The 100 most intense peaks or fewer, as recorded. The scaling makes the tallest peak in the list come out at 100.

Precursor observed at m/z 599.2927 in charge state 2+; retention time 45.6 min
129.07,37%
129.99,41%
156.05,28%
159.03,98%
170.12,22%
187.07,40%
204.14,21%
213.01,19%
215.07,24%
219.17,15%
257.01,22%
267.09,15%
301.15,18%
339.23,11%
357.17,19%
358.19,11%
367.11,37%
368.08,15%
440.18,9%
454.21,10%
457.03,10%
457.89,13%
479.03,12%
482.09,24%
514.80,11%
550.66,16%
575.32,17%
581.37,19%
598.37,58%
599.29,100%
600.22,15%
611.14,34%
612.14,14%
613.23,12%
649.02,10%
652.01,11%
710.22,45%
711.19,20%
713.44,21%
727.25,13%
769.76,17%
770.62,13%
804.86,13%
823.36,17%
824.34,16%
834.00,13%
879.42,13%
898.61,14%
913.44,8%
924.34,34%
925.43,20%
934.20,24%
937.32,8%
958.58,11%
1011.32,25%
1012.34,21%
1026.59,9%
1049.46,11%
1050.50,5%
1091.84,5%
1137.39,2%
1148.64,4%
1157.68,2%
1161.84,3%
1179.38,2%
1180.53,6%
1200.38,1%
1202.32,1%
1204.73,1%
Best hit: WSTLVEDYGK
Reliability: 0.99
Modifications: none; Error: -0.4 ppm; Intensity explained: 30%; Bond coverage: 8 of 9; Order taken from the database: G9-K10
Peak identities:
ion	m/z
y(1)-H2O	129.07
y(1)-NH3	129.99
y(2)	204.14
y(3)	367.11
y(4)	482.09
y(5)	611.14
y(5) 13C	612.14
y(6)	710.22
y(6) 13C	711.19
y(7)	823.36
y(8)	924.34
y(8) 13C	925.43
y(9)	1011.32
y(9) 13C	1012.34

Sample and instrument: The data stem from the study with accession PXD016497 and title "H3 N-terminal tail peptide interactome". Derived from Xenopus laevis. The sample: material: egg extract; extract: biotinylated H3.3 N-terminal tail peptide pull-down, streptavidin beads. Digestion enzyme: trypsin. Measured on Orbitrap Fusion (HCD). Fragments were measured at unit resolution, so match them within 0.5 m/z.